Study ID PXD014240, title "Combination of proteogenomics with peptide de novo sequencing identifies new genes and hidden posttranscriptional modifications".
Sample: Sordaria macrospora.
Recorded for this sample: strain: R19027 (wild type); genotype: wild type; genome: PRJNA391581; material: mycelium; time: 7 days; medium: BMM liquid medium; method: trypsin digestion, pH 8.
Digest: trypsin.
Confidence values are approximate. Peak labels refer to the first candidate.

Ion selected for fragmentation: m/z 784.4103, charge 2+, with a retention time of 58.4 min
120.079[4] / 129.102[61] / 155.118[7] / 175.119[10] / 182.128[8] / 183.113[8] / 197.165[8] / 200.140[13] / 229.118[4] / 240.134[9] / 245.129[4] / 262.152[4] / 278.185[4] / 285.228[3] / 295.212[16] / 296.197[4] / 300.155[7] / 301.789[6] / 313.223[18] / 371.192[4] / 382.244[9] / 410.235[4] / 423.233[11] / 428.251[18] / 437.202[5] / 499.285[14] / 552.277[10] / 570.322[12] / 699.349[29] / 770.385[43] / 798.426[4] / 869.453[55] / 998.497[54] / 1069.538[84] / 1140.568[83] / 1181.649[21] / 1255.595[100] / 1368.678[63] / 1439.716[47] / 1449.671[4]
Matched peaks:
immonium F: 120.08
y1: 175.12
b2-H2O: 182.13
b2-NH3: 183.11
b2: 200.14
int ID: 229.12
a3: 285.23
b3-H2O: 295.21
b3-NH3: 296.20
int AID: 300.16
b3: 313.22
int AIDA: 371.19
b4-H2O: 410.24
y3: 423.23
b4: 428.25
b5: 499.29
y4: 552.28
b6: 570.32
y5: 699.35
y6: 770.39
b8: 798.43
y7: 869.45
y8: 998.50
y9: 1069.54
y10: 1140.57
y11: 1255.60
y12: 1368.68
y13: 1439.72
Putative IDs:
1. KAIDAAEVAFETFR, confident
Modifications: none; Molecular formula: C71H110N18O22; Monoisotopic mass: 1566.8042 Da; Mass error: +1.2 ppm; Intensity explained: 84%; Cleavages seen: 12 of 13; Species: Sordaria macrospora; Observed mass: 1566.806 Da; Order not shown by the fragments: T12-F13